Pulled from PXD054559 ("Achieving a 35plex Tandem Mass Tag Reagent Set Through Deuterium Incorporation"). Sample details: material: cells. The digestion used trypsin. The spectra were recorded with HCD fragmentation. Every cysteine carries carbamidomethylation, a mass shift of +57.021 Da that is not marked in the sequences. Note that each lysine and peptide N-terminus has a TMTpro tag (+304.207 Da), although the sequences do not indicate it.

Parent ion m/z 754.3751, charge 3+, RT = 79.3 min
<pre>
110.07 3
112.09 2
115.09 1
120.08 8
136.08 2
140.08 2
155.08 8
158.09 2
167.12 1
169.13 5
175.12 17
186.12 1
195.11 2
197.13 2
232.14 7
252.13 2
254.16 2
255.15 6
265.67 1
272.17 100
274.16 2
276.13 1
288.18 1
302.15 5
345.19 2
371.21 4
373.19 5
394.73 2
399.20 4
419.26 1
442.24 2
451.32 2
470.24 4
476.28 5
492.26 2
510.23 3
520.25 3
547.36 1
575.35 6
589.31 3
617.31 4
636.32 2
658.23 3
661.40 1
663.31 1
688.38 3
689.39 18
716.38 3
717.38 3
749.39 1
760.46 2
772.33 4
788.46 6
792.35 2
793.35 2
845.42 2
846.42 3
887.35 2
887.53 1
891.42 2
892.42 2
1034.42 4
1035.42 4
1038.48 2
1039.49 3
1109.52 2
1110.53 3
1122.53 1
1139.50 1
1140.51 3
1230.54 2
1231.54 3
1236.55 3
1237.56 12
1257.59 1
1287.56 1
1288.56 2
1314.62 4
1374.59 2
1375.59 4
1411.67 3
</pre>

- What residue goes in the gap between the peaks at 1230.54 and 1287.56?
  The gap comes to 57.02. The residue that fits is glycine (G), residue mass 57.02.

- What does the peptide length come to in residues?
  18 residues.

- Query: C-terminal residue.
  Arginine [R].

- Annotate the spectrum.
    175.12 y1 +R
  232.14 y2 +G
  510.23 y4 +YD
  772.33 y6 +FD
  887.35 y7 +D
  1034.42 y8 +F
  1230.54 y10 +PV
  1287.56 y11 +G
  1374.59 y12 +S
  419.26 b1 +N
  476.28 b2 +G
  575.35 b3 +V
  689.39 b4 +N
  788.46 b5 +V
  887.53 b6 +V
  158.09 y1-NH3
  547.36 a3
  661.40 a4
  760.46 a5
  112.09 immonium R-NH3
  120.08 immonium F
  136.08 immonium Y
  1035.42 y8 M+1
  1231.54 y10 M+1
  1288.56 y11 M+1

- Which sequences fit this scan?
  #1 NGVNVVSGPVFDFDYDGR (99%)